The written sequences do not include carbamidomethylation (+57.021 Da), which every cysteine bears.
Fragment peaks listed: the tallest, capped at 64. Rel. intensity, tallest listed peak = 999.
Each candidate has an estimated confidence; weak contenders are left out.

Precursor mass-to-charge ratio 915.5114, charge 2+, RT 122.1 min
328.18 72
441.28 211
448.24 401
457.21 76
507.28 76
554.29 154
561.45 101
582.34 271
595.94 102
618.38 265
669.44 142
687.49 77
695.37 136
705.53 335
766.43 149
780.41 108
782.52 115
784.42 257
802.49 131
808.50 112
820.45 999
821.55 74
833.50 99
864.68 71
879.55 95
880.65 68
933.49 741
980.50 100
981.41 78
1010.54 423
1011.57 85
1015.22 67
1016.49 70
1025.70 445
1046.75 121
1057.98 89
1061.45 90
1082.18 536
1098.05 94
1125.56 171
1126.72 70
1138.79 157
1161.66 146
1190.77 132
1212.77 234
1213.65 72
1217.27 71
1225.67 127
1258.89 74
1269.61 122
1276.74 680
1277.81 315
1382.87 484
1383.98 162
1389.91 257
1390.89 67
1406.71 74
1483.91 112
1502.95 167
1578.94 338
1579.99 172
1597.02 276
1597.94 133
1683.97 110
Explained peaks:
| m/z | ion |
|---|---|
| 328.18 | b3 |
| 441.28 | b4 |
| 448.24 | y4 |
| 554.29 | b5 |
| 561.45 | y5 |
| 618.38 | y6 |
| 669.44 | b6 |
| 687.49 | y7-H2O |
| 695.37 | y13++ |
| 705.53 | y7 |
| 766.43 | b7-H2O |
| 784.42 | b7 |
| 802.49 | y8-H2O |
| 808.50 | y15++ |
| 820.45 | y8 |
| 821.55 | y8 M+1 |
| 879.55 | b8-H2O |
| 880.65 | b8-H2O M+1 |
| 933.49 | y9 |
| 1010.54 | b9 |
| 1011.57 | b9 M+1 |
| 1046.75 | y10 |
| 1125.56 | b10 |
| 1126.72 | b10 M+1 |
| 1161.66 | y11 |
| 1212.77 | b11 |
| 1213.65 | b11 M+1 |
| 1258.89 | y12-H2O |
| 1269.61 | b12 |
| 1276.74 | y12 |
| 1277.81 | y12 M+1 |
| 1382.87 | b13 |
| 1383.98 | b13 M+1 |
| 1389.91 | y13 |
| 1390.89 | y13 M+1 |
| 1483.91 | b14 |
| 1502.95 | y14 |
| 1578.94 | b15-H2O |
| 1579.99 | b15-H2O M+1 |
| 1597.02 | b15 |
| 1597.94 | b15 M+1 |
| 1683.97 | b16 |
ID: DVILIDDILDSGITLSK, probability 99%
Formula: C81H140N18O29; Calculated mass: 1829.0034 Da; Precursor mass error: +2.7 ppm; Intensity explained: 75%; Bond coverage: 15 of 16; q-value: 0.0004; Observed mass: 1829.008 Da

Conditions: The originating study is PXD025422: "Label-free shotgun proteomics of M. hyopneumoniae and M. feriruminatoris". Species listed for the study: Mesomycoplasma hyopneumoniae 232 and Mycoplasma feriruminatoris. Cleavage enzyme: trypsin. The peptide ions were fragmented by CID; the mass spectrometer was LTQ Orbitrap Velos. Fragment masses are of low resolution, good to about 0.5 m/z.